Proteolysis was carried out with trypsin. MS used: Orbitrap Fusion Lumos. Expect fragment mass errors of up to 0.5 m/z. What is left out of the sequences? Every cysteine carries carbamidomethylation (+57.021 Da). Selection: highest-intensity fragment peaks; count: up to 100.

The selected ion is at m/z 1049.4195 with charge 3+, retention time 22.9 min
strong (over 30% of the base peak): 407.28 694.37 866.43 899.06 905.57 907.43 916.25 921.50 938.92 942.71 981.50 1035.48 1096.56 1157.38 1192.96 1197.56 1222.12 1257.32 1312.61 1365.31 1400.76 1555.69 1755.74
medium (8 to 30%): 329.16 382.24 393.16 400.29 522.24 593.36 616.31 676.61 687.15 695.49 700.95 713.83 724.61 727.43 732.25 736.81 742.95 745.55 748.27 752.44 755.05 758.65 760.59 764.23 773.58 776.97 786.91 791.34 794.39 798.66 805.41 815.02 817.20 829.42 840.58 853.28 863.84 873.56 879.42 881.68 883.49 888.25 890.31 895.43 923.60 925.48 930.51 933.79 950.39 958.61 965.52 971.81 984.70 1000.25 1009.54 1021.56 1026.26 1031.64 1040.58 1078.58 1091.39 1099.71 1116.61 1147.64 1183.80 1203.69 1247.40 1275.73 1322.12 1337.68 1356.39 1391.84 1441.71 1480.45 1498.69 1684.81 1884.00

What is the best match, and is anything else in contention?
TSGTASEEANEGEKAEGGEDTDDGDTADTMR [99%]

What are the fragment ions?
b4-18 = 329.16; b5-18 = 400.29; y3 = 407.28; y4 = 522.24; y5 = 593.36; b7-18 = 616.31; y6 = 694.37; y6 M+1 = 695.49; b15^2 = 732.25; y8 = 866.43; b10-18 = 930.51; y18^2 = 942.71; y9 = 981.50; b21^2 = 1026.26; y20^2 = 1035.48; y10 = 1096.56; b12-18 = 1116.61; y22^2 = 1157.38; y23^2 = 1192.96; y11 = 1197.56; y24^2 = 1257.32; y12 = 1312.61; y26^2 = 1365.31; y27^2 = 1400.76; y13 = 1441.71; y14 = 1498.69; y15 = 1555.69; y16 = 1684.81; y17 = 1755.74

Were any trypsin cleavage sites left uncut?
No cut occurred after K14, so the count is 1.

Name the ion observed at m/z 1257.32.
It is y24^2 at m/z 1257.32: the last 24 residues (EANEGEKAEGGEDTDDGDTADTMR), charge 2+.

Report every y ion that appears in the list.
y3, y4, y5, y6, y8, y9, y10, y11, y12, y13, y14, y15, y16, y17, y18, y20, y22, y23, y24, y26 and y27.